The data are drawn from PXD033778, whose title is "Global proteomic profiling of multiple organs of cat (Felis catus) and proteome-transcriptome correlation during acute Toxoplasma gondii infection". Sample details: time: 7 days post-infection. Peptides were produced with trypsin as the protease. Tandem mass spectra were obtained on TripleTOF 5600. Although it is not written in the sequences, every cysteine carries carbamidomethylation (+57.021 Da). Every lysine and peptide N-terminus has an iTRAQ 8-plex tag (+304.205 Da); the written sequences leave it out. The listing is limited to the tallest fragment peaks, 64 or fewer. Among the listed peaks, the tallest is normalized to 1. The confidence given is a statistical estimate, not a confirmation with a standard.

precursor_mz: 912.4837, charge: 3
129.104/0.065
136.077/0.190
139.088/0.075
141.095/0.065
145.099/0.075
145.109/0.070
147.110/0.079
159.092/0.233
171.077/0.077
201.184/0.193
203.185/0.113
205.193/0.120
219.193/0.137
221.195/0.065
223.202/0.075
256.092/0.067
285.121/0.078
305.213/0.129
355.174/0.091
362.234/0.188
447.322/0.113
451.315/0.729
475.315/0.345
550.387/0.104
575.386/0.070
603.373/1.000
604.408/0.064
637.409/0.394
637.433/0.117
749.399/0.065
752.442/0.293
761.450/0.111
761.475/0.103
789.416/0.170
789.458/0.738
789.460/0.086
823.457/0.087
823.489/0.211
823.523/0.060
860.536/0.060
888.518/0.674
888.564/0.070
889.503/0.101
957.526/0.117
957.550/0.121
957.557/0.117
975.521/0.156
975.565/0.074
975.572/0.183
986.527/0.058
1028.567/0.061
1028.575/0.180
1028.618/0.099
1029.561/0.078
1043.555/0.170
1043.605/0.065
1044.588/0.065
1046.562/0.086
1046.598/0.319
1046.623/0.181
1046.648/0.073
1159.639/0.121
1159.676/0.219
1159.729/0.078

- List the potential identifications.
  GLQWVSAISGSGGSTGYADSVK
Confidence: 99%

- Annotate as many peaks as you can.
  y1+ (451.315), y2+ (550.387), y3+ (637.409), y4+ (752.442), y5+ (823.489), y6+ (986.527), y7+ (1043.555), b1+ (362.234), b2+ (475.315), b3+ (603.373), b4+ (789.458), b5+ (888.518), b6+ (975.565), b7+ (1046.598), b8+ (1159.676), b6-H2O+ (957.550), b7-H2O+ (1028.575), b7-NH3+ (1029.561), a2+ (447.322), a3+ (575.386), imm. Y (136.077), imm. W (159.092), intact tag (305.213)

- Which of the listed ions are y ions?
  y1, y2, y3, y4, y5, y6 and y7.